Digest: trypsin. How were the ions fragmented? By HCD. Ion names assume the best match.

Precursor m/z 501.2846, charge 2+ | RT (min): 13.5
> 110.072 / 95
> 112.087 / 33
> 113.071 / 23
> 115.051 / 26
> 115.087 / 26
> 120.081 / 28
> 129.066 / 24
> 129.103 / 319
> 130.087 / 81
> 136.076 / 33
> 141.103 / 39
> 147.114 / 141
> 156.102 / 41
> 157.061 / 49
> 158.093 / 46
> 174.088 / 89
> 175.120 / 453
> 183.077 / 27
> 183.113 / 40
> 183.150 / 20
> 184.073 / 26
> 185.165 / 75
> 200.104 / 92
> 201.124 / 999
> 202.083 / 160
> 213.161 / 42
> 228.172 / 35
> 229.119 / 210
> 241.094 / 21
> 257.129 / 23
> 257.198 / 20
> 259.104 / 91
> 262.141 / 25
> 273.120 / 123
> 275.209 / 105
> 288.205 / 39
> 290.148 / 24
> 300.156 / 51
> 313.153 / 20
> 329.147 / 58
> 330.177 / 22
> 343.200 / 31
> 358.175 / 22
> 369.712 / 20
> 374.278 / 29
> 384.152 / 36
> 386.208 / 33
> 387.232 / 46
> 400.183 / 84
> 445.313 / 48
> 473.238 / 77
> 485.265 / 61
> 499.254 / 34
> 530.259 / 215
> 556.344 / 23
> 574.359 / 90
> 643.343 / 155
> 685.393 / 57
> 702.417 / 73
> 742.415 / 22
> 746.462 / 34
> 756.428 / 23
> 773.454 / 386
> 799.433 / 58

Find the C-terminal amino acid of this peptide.
K, that is, lysine.

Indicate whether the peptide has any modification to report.
The answer is no.

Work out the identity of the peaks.
201.12 = a2, 773.45 = y7, 129.10 = y1-H2O, 229.12 = b2, 147.11 = y1, 275.21 = y2, 200.10 = internal AQ, 574.36 = y5, 400.18 = internal AQEA, 130.09 = y1-NH3, 702.42 = y6, 329.15 = internal AQE, 685.39 = y6-NH3, 300.16 = b3, 445.31 = y4, 387.23 = y7++, 228.17 = internal VK, 343.20 = y6-NH3++, 374.28 = y3, 756.43 = y7-NH3, 556.34 = y5-H2O, 257.20 = y2-H2O

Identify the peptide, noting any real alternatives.
DIAQEAVKK [99%]
Further peaks fit a co-eluting peptide: NSGVIGPNDK [z=2] - 202.08 = b2, 259.10 = b3, 262.14 = y2, 358.18 = b4, 473.24 = y4, 530.26 = y5, 643.34 = y6, 742.42 = y7, 799.43 = y8